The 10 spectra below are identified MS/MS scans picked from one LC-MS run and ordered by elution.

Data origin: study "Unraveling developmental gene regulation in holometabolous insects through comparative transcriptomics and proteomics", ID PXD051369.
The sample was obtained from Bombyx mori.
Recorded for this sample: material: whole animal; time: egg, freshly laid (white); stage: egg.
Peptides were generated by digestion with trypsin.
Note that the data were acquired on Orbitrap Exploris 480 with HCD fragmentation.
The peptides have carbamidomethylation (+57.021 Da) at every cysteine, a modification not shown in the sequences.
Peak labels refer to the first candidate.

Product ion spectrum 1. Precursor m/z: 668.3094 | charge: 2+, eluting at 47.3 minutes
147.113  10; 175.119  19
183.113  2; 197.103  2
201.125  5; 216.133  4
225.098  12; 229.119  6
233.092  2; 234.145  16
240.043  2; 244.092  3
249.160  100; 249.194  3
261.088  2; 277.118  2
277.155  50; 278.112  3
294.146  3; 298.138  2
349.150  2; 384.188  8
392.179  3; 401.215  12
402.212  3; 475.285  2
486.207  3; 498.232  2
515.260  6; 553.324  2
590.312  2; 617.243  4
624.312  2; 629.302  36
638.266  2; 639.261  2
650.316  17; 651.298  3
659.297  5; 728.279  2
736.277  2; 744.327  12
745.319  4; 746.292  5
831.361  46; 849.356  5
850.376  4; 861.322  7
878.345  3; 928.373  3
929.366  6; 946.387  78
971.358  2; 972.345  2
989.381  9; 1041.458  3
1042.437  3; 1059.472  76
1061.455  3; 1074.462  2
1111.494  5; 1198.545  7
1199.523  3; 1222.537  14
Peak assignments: {"234.15": "y2+", "225.10": "b2+", "147.11": "y1+", "989.38": "b8+", "861.32": "b7+", "1198.55": "y10+", "746.29": "b6+", "1111.49": "y9+", "659.30": "p-H2O++", "617.24": "b5+", "216.13": "y2-H2O+", "486.21": "b4+", "972.35": "b8-NH3+", "197.10": "a2+", "728.28": "b6-H2O+", "475.29": "y4+", "971.36": "b8-H2O+", "590.31": "y5+"}
Top hit: HSNFMEDQISK
Confidence: high, 90%

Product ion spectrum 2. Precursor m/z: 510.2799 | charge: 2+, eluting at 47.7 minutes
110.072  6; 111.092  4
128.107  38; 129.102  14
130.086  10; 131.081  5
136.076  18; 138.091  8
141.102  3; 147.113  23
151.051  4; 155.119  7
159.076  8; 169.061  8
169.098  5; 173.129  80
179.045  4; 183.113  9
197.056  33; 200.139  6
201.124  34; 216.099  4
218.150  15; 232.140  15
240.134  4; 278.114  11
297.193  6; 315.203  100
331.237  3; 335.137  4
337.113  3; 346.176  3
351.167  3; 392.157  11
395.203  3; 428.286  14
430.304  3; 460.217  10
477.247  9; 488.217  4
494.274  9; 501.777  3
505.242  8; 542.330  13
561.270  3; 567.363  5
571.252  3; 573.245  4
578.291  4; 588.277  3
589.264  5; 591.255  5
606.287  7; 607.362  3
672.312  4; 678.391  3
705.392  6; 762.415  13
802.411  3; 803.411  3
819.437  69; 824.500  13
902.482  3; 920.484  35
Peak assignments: {"315.20": "y3+", "173.13": "a2+", "819.44": "y8+", "920.48": "y9+", "201.12": "b2+", "147.11": "y1+", "136.08": "imm. Y", "218.15": "y2+", "428.29": "y4+", "129.10": "y1-H2O+", "762.42": "y7+", "542.33": "y5+", "278.11": "int(YN)", "392.16": "int(GGYN)", "130.09": "y1-NH3+", "460.22": "b5-H2O+", "183.11": "b2-H2O+", "159.08": "int(TG)", "705.39": "y6+", "200.14": "y2-H2O+", "297.19": "y3-H2O+", "131.08": "int(TG-CO)", "169.10": "int(PA)", "216.10": "int(TGG)", "335.14": "int(GYN)", "240.13": "b3-H2O+", "141.10": "int(PA-CO)", "803.41": "b8+ M+1", "902.48": "y9-H2O+", "802.41": "b8+"}
Top hit: VTGGYNLPAK
Confidence: very high, 99%

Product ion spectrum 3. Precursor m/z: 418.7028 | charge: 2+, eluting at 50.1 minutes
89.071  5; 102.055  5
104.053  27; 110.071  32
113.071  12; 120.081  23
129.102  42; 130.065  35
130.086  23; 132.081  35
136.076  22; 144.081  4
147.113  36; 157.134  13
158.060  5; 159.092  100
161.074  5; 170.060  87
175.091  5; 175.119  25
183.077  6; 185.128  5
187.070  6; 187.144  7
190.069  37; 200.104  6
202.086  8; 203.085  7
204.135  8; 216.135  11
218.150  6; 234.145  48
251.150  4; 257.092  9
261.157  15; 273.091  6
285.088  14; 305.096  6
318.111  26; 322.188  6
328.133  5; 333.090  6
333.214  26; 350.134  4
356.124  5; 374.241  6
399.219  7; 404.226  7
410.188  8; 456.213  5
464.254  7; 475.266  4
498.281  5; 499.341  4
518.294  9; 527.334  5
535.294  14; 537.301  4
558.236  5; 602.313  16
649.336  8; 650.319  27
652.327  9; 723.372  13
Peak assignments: {"159.09": "imm. W", "234.15": "y2+", "129.10": "y1-H2O+", "147.11": "y1+", "104.05": "imm. M", "650.32": "y6+", "318.11": "int(DAM)", "333.21": "y3+", "130.09": "y1-NH3+", "535.29": "y5+", "216.14": "y2-H2O+", "410.19": "p-NH3++", "464.25": "y4+"}
Top hit: WDAMVSK
Confidence: very high, 99%

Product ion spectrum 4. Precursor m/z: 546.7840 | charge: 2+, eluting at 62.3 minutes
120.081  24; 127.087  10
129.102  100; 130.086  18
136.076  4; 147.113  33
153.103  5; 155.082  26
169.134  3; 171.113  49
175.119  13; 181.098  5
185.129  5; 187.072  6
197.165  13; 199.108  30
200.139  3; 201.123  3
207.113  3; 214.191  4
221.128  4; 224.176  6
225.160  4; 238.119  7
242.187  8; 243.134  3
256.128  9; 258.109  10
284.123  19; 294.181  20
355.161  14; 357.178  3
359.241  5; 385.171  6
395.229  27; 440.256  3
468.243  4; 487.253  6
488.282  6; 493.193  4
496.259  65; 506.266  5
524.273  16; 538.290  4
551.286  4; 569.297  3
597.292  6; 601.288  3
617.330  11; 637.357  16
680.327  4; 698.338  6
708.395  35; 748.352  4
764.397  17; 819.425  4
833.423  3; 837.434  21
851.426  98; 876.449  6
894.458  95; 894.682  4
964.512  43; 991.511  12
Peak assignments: {"129.10": "y1-H2O+", "894.46": "y8+", "496.26": "y9++", "171.11": "a2+", "708.40": "y6+", "147.11": "y1+", "199.11": "b2+", "395.23": "y3+", "155.08": "int(PG)", "120.08": "imm. F", "837.43": "y7+", "294.18": "y2+", "284.12": "int(PGE)", "130.09": "y1-NH3+", "637.36": "y5+", "524.27": "y4+", "355.16": "int(PGEA)", "991.51": "y9+", "258.11": "int(GEA)", "127.09": "int(PG-CO)", "256.13": "b3+", "238.12": "b3-H2O+", "385.17": "b4+", "876.45": "y8-H2O+", "187.07": "int(GE)", "597.29": "int(PGEALE)", "698.34": "b7+", "487.25": "y9-H2O++", "181.10": "b2-H2O+", "185.13": "int(AL)", "506.27": "y4-H2O+", "680.33": "b7-H2O+", "468.24": "int(PGEAL)", "819.43": "y7-H2O+", "551.29": "b6-H2O+", "243.13": "int(LE)", "569.30": "b6+", "357.18": "a4+"}
Top hit: TPGEALETFK
Confidence: very high, 99%
Likely also present: KLSFEEIAR (2+, m/z 546.81): y1+ 175.12, b2+ 242.19, y3+ 359.24, y4+ 488.28, y5+ 617.33, y6+ 764.40, y7+ 851.43, y8+ 964.51

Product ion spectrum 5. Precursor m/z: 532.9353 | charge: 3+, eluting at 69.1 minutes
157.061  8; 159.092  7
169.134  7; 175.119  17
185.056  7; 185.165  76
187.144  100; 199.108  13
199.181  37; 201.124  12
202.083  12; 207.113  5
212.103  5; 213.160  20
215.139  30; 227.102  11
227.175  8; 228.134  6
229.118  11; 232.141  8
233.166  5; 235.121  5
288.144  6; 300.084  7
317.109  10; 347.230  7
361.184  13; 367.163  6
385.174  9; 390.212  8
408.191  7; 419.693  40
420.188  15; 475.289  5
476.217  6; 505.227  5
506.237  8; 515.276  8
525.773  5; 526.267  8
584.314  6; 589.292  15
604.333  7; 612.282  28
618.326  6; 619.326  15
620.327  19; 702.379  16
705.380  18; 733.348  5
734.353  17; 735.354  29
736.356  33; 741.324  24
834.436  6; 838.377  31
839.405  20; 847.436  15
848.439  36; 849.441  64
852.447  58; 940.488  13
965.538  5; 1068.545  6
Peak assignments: {"175.12": "y1+", "702.38": "y6+", "589.29": "y5+", "361.18": "y3+", "940.49": "y8+", "202.08": "b2+", "317.11": "b3+", "232.14": "y2+", "526.27": "y9-NH3++", "300.08": "b3-NH3+", "185.06": "b2-NH3+", "584.31": "y10++", "1068.55": "y9+", "525.77": "y9-H2O++"}
Top hit: SNDLVQTHLLDEGR
Confidence: high, 90%
Likely also present: VIFTEQTVK (2+, m/z 532.80): b2+ 213.16, y3+ 347.23, y4+ 475.29, y5+ 604.33, y6+ 705.38, y7+ 852.45, y8+ 965.54

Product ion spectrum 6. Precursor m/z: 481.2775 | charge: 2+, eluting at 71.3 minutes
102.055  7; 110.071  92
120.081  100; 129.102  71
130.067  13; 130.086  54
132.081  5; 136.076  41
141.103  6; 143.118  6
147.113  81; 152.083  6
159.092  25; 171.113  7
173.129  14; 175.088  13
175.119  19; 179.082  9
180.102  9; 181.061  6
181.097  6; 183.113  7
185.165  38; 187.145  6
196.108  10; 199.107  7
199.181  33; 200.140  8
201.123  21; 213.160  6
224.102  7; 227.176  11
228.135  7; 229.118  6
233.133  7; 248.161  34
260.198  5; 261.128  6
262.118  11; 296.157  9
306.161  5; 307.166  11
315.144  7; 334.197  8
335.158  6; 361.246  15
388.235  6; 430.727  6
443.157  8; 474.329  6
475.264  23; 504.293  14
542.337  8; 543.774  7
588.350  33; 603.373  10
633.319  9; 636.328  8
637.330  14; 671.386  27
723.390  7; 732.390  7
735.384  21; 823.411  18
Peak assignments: {"199.18": "a2+", "588.35": "y6+", "671.39": "y7-CH4SO+", "475.26": "y5+", "735.38": "y7+", "175.12": "y1+", "227.18": "b2+", "388.24": "y4+"}
Top hit: LLM(ox)LSGVGR
Confidence: high, 90%

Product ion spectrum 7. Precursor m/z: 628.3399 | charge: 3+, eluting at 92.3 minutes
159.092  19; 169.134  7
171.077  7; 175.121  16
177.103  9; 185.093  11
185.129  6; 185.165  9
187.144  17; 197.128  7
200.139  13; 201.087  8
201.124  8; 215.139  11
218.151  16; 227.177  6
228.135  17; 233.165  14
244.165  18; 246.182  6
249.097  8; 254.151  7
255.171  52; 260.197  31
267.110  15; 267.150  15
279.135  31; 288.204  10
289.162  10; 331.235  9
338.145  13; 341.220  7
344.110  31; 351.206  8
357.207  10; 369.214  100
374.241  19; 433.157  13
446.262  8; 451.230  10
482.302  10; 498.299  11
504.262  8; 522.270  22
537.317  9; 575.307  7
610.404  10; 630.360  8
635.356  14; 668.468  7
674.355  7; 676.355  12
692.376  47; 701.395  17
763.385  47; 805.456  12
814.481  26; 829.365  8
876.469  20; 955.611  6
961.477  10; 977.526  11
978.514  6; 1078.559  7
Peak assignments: {"763.39": "y7+", "692.38": "b7+", "522.27": "b5+", "876.47": "y8+", "218.15": "y2+", "267.11": "b2+", "635.36": "b6+", "200.14": "y2-H2O+", "338.15": "b3+", "433.16": "int(STED)", "805.46": "b8+", "676.36": "y6+", "977.53": "y9+", "451.23": "b4+", "331.24": "y3+", "446.26": "y4+", "504.26": "b5-H2O+", "201.12": "y2-NH3+", "249.10": "b2-H2O+", "1078.56": "y10+", "674.36": "b7-H2O+", "575.31": "y5+"}
Top hit: EHALAIGITTLSTEDIAK
Confidence: very high, 99%

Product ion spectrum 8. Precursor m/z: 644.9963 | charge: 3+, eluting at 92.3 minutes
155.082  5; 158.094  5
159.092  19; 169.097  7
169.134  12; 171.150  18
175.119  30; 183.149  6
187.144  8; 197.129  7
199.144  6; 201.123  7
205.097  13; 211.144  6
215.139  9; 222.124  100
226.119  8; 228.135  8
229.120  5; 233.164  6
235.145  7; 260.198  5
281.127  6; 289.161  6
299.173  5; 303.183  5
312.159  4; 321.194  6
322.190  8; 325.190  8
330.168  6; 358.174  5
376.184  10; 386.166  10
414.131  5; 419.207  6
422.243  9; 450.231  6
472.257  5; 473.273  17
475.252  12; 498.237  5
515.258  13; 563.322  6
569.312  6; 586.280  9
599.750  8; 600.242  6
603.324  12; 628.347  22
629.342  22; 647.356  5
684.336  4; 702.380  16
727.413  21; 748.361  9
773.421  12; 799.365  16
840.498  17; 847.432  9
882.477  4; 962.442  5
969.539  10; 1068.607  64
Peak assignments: {"171.15": "a2+", "702.38": "y6+", "475.25": "y4+", "773.42": "y7+", "376.18": "y3+", "586.28": "y5-NH3+", "199.14": "b2+", "358.17": "y3-H2O+", "229.12": "y4-H2O++", "882.48": "b9+"}
Top hit: VVPVGPAFDDYAVQVNDK
Confidence: high, 90%

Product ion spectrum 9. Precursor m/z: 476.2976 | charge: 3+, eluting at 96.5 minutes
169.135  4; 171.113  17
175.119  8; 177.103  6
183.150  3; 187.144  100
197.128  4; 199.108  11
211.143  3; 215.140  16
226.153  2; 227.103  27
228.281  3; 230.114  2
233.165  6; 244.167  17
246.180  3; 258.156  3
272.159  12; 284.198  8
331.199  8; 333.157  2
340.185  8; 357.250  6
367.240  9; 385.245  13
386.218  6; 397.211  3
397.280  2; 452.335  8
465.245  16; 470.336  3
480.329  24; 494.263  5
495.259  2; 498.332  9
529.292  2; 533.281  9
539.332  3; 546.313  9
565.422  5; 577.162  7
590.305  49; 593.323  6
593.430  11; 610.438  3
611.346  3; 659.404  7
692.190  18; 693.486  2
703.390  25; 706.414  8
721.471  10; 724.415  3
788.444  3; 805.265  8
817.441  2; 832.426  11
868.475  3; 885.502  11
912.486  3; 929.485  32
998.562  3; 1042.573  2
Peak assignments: {"480.33": "b4+", "244.17": "y2+", "721.47": "b6+", "367.24": "b3+", "175.12": "b3-H2O++", "452.34": "a4+", "706.41": "y6+", "331.20": "y3+", "593.32": "y5+", "494.26": "y4+", "226.15": "y2-H2O+", "817.44": "y7-NH3+"}
Top hit: RPLILQLVYSPK
Confidence: very high, 99%

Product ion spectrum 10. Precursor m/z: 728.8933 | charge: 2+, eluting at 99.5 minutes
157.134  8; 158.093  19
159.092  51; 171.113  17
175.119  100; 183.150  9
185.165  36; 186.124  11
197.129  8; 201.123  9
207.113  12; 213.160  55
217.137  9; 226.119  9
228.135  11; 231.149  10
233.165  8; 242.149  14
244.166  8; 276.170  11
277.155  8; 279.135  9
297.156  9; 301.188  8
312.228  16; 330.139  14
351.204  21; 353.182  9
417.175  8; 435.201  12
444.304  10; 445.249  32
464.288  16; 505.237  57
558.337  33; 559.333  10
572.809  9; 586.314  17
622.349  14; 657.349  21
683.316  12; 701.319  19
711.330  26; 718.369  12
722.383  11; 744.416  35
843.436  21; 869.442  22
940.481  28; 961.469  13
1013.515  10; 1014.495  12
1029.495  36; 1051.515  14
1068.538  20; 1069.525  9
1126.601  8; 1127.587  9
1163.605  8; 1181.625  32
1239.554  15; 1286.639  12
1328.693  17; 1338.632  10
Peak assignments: {"1181.63": "y10+", "940.48": "y8+", "869.44": "y7+", "351.20": "y3+", "1068.54": "y9+", "1328.69": "y11+", "464.29": "y4+", "1051.52": "y9-NH3+", "276.17": "b2+", "277.16": "y2-NH3+", "1163.61": "b10+"}
Top hit: KFLQAFEELGFK
Confidence: very high, 99%